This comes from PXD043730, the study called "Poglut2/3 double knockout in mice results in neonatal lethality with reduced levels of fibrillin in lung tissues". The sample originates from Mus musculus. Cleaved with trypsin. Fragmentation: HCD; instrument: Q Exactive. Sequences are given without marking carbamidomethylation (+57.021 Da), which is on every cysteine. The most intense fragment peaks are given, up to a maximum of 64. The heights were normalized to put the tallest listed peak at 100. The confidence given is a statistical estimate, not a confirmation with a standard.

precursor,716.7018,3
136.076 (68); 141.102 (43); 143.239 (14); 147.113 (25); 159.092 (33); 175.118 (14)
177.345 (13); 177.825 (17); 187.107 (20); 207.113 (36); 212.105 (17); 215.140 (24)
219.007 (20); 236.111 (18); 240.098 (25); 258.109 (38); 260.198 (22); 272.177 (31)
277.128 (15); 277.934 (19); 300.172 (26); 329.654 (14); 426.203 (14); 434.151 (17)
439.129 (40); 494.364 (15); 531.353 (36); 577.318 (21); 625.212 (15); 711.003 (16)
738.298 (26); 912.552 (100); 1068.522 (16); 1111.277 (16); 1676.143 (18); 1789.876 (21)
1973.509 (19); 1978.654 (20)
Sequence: LWYCDLQQEPNGITGILK (strong)
Modified residues: only the fixed ones
Chemical formula: C97H150N24O29S
Share of listed intensity explained: 44%
Protein: Prolyl endopeptidase (Prep, Q9QUR6)
Taxon: Mus musculus
Peak identities: 147.113 -> y1 | 260.198 -> y2 | 531.353 -> y5 | 912.552 -> y9 | 300.172 -> b2 | 738.298 -> b5 | 272.177 -> a2 | 439.129 -> internal YCD | 625.212 -> internal WYCD | 136.076 -> imm(Y) | 159.092 -> imm(W)